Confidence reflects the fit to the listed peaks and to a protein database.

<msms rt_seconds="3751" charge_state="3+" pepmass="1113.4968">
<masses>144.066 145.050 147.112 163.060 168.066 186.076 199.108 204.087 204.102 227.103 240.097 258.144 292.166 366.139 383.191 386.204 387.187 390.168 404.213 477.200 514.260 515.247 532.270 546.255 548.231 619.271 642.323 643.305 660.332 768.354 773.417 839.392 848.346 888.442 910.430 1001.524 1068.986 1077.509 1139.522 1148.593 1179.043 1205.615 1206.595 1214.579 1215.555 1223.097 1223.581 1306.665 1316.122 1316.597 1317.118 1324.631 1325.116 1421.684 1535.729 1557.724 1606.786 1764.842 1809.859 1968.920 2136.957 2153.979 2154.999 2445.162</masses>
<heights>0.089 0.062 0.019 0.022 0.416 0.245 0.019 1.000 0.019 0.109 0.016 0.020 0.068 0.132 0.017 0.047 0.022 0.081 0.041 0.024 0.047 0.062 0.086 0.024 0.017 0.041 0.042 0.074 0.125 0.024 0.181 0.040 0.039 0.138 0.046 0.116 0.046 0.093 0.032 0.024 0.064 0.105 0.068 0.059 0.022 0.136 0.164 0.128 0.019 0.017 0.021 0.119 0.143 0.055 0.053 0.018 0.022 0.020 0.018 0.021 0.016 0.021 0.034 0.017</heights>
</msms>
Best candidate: YKPEYSAAN[+892.3172]DTGFLDIQQQEK selected as M+1 [90%]
Mods: an N-glycan of composition HexNAc2Hex3 on N9 | Formula: C142H217N29O63 | Bonds covered: 16 of 20 | Order not shown by the fragments: Y1-K2, P3-Y5, Q19-E20
Peak annotations: 147.112 [y1], 404.213 [y3], 532.270 [y4], 660.332 [y5], 773.417 [y6], 888.442 [y7], 1001.524 [y8], 1148.593 [y9], 1205.615 [y10], 1306.665 [y11], 1421.684 [y12], 1535.729 [y13], 1606.786 [y14], 1764.842 [y16], 2153.979 [y19], 1077.509 [y19++], 292.166 [b2], 768.354 [b6], 839.392 [b7], 910.430 [b8], 1557.724 [b14], 258.144 [y2-H2O], 386.204 [y3-H2O], 387.187 [y3-NH3], 514.260 [y4-H2O], 515.247 [y4-NH3], 642.323 [y5-H2O], 643.305 [y5-NH3], 2136.957 [y19-NH3], 1068.986 [y19-NH3++], 144.066 [HexNAc fragment], 168.066 [HexNAc-2H2O], 186.076 [HexNAc-H2O], 204.087 [HexNAc], 366.139 [HexHexNAc], 1223.097 [Y0++], 1324.631 [Y1++], 2445.162 [Y0], 199.108 [int. PE-CO], 227.103 [int. PE], 390.168 [int. PEY], 477.200 [int. PEYS], 548.231 [int. PEYSA], 619.271 [int. PEYSAA], 2154.999 [y19 13C]

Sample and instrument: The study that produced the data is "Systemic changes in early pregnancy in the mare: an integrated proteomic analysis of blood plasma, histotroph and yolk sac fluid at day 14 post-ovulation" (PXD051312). The sample under study is from Equus caballus. Peptides were generated by digestion with trypsin. Peptide fragmentation: HCD.